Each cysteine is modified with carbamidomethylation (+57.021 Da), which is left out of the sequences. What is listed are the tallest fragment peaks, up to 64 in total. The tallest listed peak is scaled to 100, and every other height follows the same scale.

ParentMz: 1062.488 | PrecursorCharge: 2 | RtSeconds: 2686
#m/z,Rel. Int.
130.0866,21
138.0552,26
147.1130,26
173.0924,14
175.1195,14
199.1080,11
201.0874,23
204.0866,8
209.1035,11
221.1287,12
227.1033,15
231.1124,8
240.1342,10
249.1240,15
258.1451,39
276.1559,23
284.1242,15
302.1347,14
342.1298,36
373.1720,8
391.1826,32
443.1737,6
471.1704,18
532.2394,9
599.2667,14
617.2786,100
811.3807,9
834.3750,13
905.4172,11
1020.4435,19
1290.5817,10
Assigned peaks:
| m/z | ion |
|---|---|
| 147.11 | y1+ +K |
| 276.16 | y2+ +E |
| 391.18 | y3+ +D |
| 617.28 | y5+ +PE |
| 1290.58 | y11+ |
| 201.09 | b2+ +AE |
| 302.13 | b3+ +T |
| 834.38 | b7+ |
| 905.42 | b8+ +A |
| 1020.44 | b9+ +D |
| 130.09 | y1-NH3+ |
| 258.15 | y2-H2O+ |
| 373.17 | y3-H2O+ |
| 599.27 | y5-H2O+ |
| 284.12 | b3-H2O+ |
| 532.24 | b5-H2O+ |
| 173.09 | a2+ |
| 199.11 | int(PE-CO) |
| 209.10 | int(HA) |
| 221.13 | int(TF-CO) |
| 227.10 | int(PE) |
| 231.11 | int(TF-H2O) |
| 249.12 | int(TF) |
| 342.13 | int(PED) |
| 471.17 | int(PEDE) |
Top candidate: AETFTFHADICTLPEDEK [very strong]
Molecular formula: C93H138N22O33S
Theoretical neutral mass: 2122.9517 Da
Intensity explained: 88%
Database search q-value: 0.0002
Taxon: Equus caballus

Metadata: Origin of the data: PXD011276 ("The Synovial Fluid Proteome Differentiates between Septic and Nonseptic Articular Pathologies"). This sample is of Equus caballus origin. Sample conditions: material: synovial fluid; health: osteochondrosis; extract: ProteoMiner low-abundance protein enrichment, on-bead tryptic digest. Digest: trypsin. Spectra from Q Exactive.